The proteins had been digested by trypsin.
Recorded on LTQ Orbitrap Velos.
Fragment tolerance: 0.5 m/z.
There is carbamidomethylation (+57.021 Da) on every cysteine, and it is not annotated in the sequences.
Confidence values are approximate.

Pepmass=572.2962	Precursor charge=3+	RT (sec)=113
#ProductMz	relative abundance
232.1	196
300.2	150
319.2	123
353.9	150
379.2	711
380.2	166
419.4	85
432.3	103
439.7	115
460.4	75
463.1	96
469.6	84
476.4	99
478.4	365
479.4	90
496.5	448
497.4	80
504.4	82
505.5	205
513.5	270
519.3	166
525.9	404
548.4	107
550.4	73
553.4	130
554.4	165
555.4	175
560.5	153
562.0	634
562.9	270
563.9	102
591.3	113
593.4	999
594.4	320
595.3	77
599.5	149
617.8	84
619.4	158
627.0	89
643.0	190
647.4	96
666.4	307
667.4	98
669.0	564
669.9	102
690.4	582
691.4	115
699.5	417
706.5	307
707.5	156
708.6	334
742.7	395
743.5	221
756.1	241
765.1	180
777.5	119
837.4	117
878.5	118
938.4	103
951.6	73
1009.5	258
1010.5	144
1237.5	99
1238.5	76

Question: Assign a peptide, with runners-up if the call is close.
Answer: DALYQVFTALDVFGR
Conf.: 99%

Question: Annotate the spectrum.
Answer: y5 (593.4), y3 (379.2), b10^2 (562.0), b6 (690.4), b12^2 (669.0), b9-H2O^2 (496.5), y12-H2O^2 (699.5), b13^2 (742.7), y4 (478.4), y12^2 (708.6), y5 iso1 (594.4), y6 (706.5), y9^2 (513.5), b9 (1009.5), y13-H2O^2 (756.1), b9^2 (505.5), y2 (232.1), y13^2 (765.1), y3 iso1 (380.2), b11^2 (619.4), y6 iso1 (707.5), y6^2 (353.9), b3 (300.2), b9 iso1 (1010.5), y7 (777.5), y8 (878.5), b7 (837.4), b6 iso1 (691.4), y8^2 (439.7), b5 (591.3), b8 (938.4), b11 (1237.5), b4 (463.1), y4 iso1 (479.4), y11^2 (627.0), b7^2 (419.4), b8^2 (469.6), y9-H2O^2 (504.4), b11 iso1 (1238.5), y4-H2O (460.4)

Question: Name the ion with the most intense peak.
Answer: The m/z 593.4 peak is y5, meaning the last 5 residues (DVFGR), charge 1+.

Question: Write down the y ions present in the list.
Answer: y2, y3, y4, y5, y6, y7, y8, y9, y11, y12 and y13.

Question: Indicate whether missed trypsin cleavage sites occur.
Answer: No missed sites.